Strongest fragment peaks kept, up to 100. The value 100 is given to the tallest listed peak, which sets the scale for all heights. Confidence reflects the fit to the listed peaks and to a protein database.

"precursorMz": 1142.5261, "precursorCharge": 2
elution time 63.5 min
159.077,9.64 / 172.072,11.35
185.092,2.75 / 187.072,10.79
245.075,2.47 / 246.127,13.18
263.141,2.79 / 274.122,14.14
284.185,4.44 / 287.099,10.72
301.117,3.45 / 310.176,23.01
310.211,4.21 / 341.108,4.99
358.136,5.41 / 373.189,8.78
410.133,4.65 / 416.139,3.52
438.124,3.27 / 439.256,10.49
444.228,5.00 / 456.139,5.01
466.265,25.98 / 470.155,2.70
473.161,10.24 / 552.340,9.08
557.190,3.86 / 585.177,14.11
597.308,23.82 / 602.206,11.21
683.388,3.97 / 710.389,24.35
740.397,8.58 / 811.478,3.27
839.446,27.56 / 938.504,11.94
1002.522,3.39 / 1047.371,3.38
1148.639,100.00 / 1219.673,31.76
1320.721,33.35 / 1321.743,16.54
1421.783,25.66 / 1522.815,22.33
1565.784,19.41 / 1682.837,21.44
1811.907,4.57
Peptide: DANGDEC(+57.02)TTTAPLVELMGVYK (confidence 99%)
PTMs: carbamidomethylation on C7
Theoretical neutral mass: 2283.0399 Da
Cleavages seen: 16 of 20
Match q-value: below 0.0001
Protein: Putative lipoprotein MlpA (mlpA, P38371)
Protein positions: 51-71
Organism: Myxococcus xanthus
Precursor neutral mass: 2283.038 Da
Residues the ladder does not order: D1-A2, P12-L13, G18-V19, Y20-K21
Labelled peaks: 310.176 y2 +YK | 466.265 y4 +GV | 597.308 y5 +M | 710.389 y6 +L | 839.446 y7 +E | 938.504 y8 +V | 1148.639 y10 +PL | 1219.673 y11 +A | 1320.721 y12 +T | 1421.783 y13 +T | 1522.815 y14 +T | 1682.837 y15 +C(+57.02) | 1811.907 y16 +E | 187.072 b2 +DA | 301.117 b3 +N | 358.136 b4 +G | 473.161 b5 +D | 602.206 b6 +E | 341.108 b4-NH3 | 456.139 b5-NH3 | 585.177 b6-NH3 | 1047.371 b10-H2O | 159.077 a2 | 172.072 internal NG | 245.075 internal DE | 263.141 internal VY | 287.099 internal NGD | 310.211 internal PLV | 416.139 internal NGDE | 439.256 internal PLVE | 552.340 internal PLVEL

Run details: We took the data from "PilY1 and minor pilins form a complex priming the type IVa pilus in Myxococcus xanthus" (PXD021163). In terms of species, the sample is from Myxococcus xanthus DK 1622. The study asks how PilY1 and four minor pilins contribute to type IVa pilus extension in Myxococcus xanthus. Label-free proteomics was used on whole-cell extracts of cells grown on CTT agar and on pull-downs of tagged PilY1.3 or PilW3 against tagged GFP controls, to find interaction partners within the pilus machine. Recorded for this sample: strain: DK1622 derivative. Proteins were proteolysed with trypsin. The spectra were recorded on Q Exactive.